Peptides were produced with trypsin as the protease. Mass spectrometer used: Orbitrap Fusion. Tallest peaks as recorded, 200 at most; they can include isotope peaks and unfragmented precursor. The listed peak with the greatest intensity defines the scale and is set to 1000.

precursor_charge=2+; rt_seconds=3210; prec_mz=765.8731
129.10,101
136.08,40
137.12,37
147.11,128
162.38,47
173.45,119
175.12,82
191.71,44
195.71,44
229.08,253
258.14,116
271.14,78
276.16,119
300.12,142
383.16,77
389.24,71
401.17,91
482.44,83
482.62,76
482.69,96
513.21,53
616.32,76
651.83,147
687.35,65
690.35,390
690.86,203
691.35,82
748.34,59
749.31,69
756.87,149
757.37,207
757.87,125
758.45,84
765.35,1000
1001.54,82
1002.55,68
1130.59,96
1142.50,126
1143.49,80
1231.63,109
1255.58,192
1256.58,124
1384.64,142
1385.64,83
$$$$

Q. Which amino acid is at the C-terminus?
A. Lysine, i.e. K.

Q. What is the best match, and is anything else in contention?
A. (fo)-EAATENENRVIEK
Certainty: 0.90

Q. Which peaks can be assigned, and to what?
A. y1 +K = 147.11, y2 +E = 276.16, y3 +I = 389.24, y6 +NRV = 758.45, y8 +NE = 1001.54, y9 +E = 1130.59, y10 +T = 1231.63, y10++ = 616.32, y11++ +A = 651.83, y12++ +A = 687.35, b2 +(fo)-EA = 229.08, b3 +A = 300.12, b4 +T = 401.17, b10 = 1142.50, b11 +I = 1255.58, b12 +E = 1384.64, y1-H2O = 129.10, y2-H2O = 258.14, b4-H2O = 383.16, b9-H2O++ = 513.21, parent-H2O++ = 756.87, parent-NH3++ = 757.37, parent-NH3++ isotope = 757.87, y8 isotope = 1002.55, b10 isotope = 1143.49, b11 isotope = 1256.58, b12 isotope = 1385.64

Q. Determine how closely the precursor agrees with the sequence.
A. Compared with the calculated m/z (765.8734), the error amounts to -0.3 ppm.